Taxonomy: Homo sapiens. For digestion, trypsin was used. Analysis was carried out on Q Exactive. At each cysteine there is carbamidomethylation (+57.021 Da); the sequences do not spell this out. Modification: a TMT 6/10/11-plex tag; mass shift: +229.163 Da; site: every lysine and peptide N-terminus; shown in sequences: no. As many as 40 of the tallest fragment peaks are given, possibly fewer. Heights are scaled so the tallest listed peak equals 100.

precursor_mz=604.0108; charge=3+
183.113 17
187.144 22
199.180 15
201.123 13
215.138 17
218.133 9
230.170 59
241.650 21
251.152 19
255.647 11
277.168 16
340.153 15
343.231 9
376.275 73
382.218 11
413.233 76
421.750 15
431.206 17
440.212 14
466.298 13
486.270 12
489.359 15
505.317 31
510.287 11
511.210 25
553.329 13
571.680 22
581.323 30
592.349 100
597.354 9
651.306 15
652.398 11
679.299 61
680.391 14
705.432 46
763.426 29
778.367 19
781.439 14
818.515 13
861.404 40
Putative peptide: GGS[Phospho]PAVTLLISEK
Posterior probability: 0.99
Mods: phosphorylation on S3 | Calculated mass: 1809.0055 Da | Error: +2.8 ppm | Backbone bonds with an ion: 8 of 12 | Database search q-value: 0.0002 | Taxon: Homo sapiens | Residues whose order the peaks leave open: G1-S3, P4-A5, T7-L8
Assigned peaks: 183.113 int VT-H2O | 187.144 int TL-CO | 201.123 int VT | 215.138 int TL | 230.170 cleaved tag | 376.275 y1 | 413.233 b3-H3PO4 | 505.317 y2 | 510.287 b4-H3PO4 | 511.210 b3 | 581.323 b5-H3PO4 | 592.349 y3 | 651.306 a5 | 679.299 b5 | 680.391 b6-H3PO4 | 705.432 y4 | 778.367 b6 | 781.439 b7-H3PO4 | 818.515 y5 | 861.404 b7-H2O